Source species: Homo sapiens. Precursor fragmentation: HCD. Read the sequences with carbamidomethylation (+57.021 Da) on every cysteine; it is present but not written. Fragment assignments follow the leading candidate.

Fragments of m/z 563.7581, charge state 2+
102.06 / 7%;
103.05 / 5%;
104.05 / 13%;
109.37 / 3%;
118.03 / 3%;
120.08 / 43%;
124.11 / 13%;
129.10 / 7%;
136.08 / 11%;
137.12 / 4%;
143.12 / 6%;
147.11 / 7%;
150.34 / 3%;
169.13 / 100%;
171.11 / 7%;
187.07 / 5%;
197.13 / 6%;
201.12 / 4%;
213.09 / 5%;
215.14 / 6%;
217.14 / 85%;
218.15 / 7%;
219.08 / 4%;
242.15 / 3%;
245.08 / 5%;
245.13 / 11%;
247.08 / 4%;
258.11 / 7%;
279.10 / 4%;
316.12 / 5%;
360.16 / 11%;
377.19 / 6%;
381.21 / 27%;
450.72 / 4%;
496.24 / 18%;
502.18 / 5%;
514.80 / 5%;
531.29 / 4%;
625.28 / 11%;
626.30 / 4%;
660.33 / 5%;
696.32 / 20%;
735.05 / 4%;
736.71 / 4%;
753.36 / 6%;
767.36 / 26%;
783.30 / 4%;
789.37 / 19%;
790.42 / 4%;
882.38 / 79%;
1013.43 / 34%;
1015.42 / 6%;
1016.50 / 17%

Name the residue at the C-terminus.
Lysine [K].

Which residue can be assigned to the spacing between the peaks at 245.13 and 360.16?
gap=115.03; residue=aspartate (D); residue mass=115.03

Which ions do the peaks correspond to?
147.11: y1 | 218.15: y2 | 381.21: y3 | 496.24: y4 | 625.28: y5 | 696.32: y6 | 767.36: y7 | 882.38: y8 | 1013.43: y9 | 245.13: b2 | 360.16: b3 | 129.10: y1-H2O | 201.12: y2-NH3 | 217.14: a2 | 187.07: int. DA | 219.08: int. MD-CO | 245.08: int. ED | 247.08: int. MD | 258.11: int. DAA | 279.10: int. DY | 316.12: int. AED | 102.06: immonium E | 104.05: immonium M | 136.08: immonium Y

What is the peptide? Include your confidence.
IMDAAEDYAK - very high

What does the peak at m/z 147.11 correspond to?
The ion y1 accounts for m/z 147.11: the last residue (K), charge 1+.